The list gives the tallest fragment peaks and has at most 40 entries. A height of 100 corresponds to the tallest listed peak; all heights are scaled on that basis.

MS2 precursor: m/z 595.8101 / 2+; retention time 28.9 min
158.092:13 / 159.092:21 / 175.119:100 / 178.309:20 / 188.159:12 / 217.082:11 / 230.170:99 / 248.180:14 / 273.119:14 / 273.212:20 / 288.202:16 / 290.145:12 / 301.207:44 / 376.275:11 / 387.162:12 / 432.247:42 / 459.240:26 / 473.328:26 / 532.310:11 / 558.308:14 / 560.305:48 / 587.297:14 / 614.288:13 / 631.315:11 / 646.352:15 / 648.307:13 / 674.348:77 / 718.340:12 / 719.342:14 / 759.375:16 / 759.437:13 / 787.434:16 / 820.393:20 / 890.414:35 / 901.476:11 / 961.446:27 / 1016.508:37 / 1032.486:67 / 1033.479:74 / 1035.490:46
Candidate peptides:
#1 (+229.16)-AMQNLNDR: 0.99
Mods: a TMT 6/10/11-plex tag on the N-terminus
Matched intensity: 60%
Backbone bonds with an ion: 7 of 7
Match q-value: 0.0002
Termini: one end was not made by the enzyme
Residues whose order the peaks leave open: none
Annotated peaks: 175.119 is y1, 230.170 is cleaved tag, 674.348 is b4, 560.305 is b3, 301.207 is b1, 432.247 is b2, 1016.508 is b7, 890.414 is y7, 273.212 is a1, 759.375 is y6, 787.434 is b5, 646.352 is a4, 273.119 is y2-NH3, 587.297 is p-NH3^2, 614.288 is y5-NH3, 759.437 is a5, 158.092 is y1-NH3, 290.145 is y2, 387.162 is y3-NH3, 631.315 is y5, 901.476 is b6, 532.310 is a3

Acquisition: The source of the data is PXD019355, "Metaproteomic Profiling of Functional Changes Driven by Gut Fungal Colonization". Organism of origin: Mus musculus. Experimental condition: material: jejunal tissue. Protease for the digest: trypsin. Note that the data were acquired on Orbitrap Fusion Lumos with HCD fragmentation.